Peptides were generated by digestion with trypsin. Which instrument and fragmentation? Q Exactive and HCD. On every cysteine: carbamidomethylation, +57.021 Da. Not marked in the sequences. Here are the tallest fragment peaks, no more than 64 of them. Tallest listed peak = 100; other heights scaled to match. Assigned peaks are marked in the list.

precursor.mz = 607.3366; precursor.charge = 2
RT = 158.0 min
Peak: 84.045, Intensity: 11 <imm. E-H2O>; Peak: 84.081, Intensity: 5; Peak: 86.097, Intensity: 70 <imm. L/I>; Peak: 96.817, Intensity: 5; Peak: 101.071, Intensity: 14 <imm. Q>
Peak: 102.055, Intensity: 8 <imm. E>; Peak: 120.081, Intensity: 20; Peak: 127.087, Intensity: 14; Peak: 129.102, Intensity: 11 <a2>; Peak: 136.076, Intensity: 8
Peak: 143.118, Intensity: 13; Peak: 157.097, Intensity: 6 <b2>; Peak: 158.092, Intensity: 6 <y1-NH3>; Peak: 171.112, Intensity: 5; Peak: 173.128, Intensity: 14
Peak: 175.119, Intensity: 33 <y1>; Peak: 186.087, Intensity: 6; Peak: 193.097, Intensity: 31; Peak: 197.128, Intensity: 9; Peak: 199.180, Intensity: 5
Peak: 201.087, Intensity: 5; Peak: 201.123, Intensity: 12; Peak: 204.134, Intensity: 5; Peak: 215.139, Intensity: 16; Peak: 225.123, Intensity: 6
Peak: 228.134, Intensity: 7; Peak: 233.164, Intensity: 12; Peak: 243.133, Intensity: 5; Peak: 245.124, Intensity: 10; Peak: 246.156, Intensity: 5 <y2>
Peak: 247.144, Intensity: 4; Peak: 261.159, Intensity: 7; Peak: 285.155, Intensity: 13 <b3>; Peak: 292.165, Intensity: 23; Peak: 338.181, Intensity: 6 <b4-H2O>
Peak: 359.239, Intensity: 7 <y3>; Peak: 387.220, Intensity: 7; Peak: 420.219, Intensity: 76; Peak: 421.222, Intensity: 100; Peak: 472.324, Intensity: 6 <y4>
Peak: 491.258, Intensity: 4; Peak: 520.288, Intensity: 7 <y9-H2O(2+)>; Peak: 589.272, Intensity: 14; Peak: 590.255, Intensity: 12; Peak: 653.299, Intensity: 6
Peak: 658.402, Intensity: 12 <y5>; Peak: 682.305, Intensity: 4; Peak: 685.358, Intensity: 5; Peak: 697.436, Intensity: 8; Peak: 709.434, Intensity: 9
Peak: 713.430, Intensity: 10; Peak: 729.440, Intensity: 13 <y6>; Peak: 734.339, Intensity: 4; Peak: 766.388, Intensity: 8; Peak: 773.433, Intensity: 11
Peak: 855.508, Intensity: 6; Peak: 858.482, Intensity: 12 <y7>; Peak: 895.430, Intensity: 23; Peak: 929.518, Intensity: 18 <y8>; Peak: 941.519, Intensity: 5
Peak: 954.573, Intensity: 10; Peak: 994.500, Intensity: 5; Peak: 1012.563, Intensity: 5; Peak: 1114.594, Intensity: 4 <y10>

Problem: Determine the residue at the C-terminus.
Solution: Arginine (R).

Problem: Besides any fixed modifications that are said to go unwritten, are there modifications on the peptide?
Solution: Modifications to report: none.

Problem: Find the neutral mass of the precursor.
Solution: The expression (m/z − 1.00728) × 2 evaluates to 1212.659 Da.

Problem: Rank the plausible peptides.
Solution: {"VGQAEAWLLAR": "near certain, 99%"}

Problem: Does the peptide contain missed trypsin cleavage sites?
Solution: Zero.

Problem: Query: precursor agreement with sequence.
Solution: The error is -2.4 ppm relative to the theoretical m/z of 607.3380.